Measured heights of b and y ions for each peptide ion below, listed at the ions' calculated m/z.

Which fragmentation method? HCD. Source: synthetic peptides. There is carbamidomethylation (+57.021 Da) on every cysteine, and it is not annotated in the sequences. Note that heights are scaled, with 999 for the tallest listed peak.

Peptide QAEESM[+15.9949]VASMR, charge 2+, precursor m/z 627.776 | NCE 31
175.119 983 y1
200.103 145 b2
306.159 221 y2
329.146 132 b3
393.191 507 y3
399.186 139 y7²⁺
458.188 50 b4
464.229 999 y4
563.297 699 y5
710.332 206 y6
797.364 357 y7
926.407 187 y8
1055.450 391 y9
1126.487 39 y10

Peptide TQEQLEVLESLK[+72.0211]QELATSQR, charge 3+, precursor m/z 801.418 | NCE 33
175.119 437 y1
230.114 327 b2
303.178 92 y2
359.156 114 b3
390.210 421 y3
487.215 136 b4
491.257 557 y4
562.294 738 y5
566.801 61 y9²⁺
600.299 179 b5
675.378 645 y6
729.341 249 b6
804.421 651 y7
828.410 499 b7
932.480 999 y8
941.494 103 b8
1070.536 65 b9
1132.596 632 y9
1245.680 77 y10
1332.712 143 y11
1461.754 85 y12

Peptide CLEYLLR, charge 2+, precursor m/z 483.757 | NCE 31
175.119 520 y1
274.122 202 b2
282.679 5 y4²⁺
288.203 161 y2
401.287 128 y3
403.165 143 b3
564.350 445 y4
693.393 999 y5
792.396 12 b6
806.477 303 y6

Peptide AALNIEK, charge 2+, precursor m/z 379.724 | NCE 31
143.081 401 b2
147.113 157 y1
256.166 33 b3
276.155 100 y2
308.687 28 y5²⁺
370.208 49 b4
389.239 119 y3
483.293 6 b5
503.282 476 y4
612.335 3 b6
616.366 999 y5